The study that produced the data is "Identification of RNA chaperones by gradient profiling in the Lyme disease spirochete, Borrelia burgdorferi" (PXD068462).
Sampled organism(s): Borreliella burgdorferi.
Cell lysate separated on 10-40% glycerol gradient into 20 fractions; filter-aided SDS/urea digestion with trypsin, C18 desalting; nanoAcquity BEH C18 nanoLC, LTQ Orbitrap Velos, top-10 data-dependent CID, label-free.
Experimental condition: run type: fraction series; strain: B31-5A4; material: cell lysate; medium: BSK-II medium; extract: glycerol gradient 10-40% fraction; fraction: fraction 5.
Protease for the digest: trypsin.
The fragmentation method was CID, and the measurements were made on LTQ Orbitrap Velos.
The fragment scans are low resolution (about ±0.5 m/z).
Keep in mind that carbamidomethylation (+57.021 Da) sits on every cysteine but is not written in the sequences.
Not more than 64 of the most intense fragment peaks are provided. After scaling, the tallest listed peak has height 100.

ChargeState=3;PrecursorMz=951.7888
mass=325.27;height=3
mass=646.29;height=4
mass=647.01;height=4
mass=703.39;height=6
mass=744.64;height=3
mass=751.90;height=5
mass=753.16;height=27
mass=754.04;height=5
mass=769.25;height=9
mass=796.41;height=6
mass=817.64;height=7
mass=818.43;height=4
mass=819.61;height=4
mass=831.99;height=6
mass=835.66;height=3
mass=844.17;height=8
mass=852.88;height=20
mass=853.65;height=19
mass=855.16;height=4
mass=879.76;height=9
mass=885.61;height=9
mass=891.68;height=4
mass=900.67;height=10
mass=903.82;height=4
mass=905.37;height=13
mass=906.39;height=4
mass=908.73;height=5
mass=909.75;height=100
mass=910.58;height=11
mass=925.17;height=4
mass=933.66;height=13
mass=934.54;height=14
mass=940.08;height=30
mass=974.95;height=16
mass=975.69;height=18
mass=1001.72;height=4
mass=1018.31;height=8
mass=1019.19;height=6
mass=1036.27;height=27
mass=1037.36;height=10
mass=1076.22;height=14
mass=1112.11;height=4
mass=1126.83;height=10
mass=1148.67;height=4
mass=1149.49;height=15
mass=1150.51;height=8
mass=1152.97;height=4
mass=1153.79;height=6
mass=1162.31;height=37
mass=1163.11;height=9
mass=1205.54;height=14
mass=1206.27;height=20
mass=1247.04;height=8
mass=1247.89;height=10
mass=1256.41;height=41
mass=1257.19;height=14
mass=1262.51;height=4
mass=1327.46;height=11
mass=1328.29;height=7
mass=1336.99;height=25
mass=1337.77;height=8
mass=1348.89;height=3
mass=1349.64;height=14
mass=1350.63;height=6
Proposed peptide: none found
Neutral mass: 2852.345 Da